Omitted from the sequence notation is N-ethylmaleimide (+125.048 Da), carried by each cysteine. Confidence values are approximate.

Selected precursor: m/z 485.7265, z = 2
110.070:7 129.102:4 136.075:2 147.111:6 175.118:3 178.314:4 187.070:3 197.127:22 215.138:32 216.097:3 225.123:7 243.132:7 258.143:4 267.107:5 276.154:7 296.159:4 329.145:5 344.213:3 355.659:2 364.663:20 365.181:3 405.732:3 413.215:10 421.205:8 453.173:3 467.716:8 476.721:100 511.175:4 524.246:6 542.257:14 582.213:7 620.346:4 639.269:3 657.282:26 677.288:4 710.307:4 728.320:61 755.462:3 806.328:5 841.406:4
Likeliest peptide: ELADEHEK - high, 99%
Modifications: none | Chemical formula: C40H63N11O17 | Calculated monoisotopic mass: 969.4403 Da | Share of listed intensity explained: 85% | Bond coverage: 7 of 7 | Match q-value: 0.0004 | From protein: Vacuolar sorting protein Vps3844 C-terminal domain-containing protein (FGENESH: predicted gene_2.9, A0A0K3C5L4) | Residues: 224-231 | Species: Rhodotorula toruloides | Precursor neutral mass: 969.438 Da | Peptide ends: one end was not made by the enzyme | Order not shown by the fragments: none
Fragment ions:
mz,ion
110.070,Imm-H
129.102,y1-H2O
147.111,y1
187.070,internal AD
215.138,a2
225.123,b2-H2O
243.132,b2
258.143,y2-H2O
267.107,internal EH
276.154,y2
296.159,b3-H2O
329.145,y5++
355.659,y6-H2O++
364.663,y6++
413.215,y3
421.205,y7++
453.173,internal ADEH
476.721,p-H2O++
511.175,internal DEHE
524.246,y4-H2O
542.257,y4
639.269,y5-H2O
657.282,y5
677.288,b6-H2O
710.307,y6-H2O
728.320,y6
806.328,b7-H2O
841.406,y7

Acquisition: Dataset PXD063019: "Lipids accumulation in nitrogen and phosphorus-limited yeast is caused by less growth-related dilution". Organisms in this study: Yarrowia lipolytica and Rhodotorula toruloides. Sample details: strain: IFO0880; material: cells; method: label-free data-dependent acquisition, Orbitrap Fusion Lumos. Peptides were generated by digestion with trypsin. Fragmentation used: HCD.